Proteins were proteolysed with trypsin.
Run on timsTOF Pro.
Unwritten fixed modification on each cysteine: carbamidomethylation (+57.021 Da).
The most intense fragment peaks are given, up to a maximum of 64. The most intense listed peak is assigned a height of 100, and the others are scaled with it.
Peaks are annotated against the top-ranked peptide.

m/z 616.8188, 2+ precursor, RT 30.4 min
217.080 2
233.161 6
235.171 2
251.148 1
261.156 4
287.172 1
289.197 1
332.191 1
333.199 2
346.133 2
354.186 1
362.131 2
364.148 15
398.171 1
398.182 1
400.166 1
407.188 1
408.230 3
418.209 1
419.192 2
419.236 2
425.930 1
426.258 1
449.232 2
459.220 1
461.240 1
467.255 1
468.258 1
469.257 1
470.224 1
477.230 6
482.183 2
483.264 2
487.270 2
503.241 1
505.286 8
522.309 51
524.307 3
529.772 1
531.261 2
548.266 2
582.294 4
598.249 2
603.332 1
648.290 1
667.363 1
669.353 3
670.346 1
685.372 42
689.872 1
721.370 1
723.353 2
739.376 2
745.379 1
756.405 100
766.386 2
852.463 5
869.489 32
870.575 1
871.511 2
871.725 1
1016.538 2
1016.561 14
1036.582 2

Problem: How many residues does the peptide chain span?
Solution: Peptide length = 10 residues.

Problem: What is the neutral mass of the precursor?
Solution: The calculation (m/z − 1.00728) × 2 returns 1231.623 Da.

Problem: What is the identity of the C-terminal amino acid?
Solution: R (arginine).

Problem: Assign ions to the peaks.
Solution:
mz,ion
522.309,y4
685.372,y5 +Y
756.405,y6 +A
869.489,y7 +I
1016.561,y8 +F
217.080,b2 +SE
364.148,b3 +F
477.230,b4 +I
548.266,b5 +A
408.230,y3-NH3
505.286,y4-NH3
739.376,y6-NH3
852.463,y7-NH3
346.133,b3-H2O
459.220,b4-H2O
449.232,a4
233.161,int(FI-CO)
251.148,int(HL)
261.156,int(FI)
332.191,int(FIA)
398.182,int(YPH)

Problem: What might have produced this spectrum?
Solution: {"SEFIAYPHLR": 0.99}

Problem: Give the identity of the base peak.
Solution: The peak at m/z 756.405 belongs to y6, i.e. the last 6 residues (AYPHLR), charge 1+.

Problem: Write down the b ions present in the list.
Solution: b2, b3, b4 and b5.

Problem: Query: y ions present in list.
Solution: y4, y5, y6, y7 and y8.

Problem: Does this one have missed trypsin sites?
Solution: None were missed.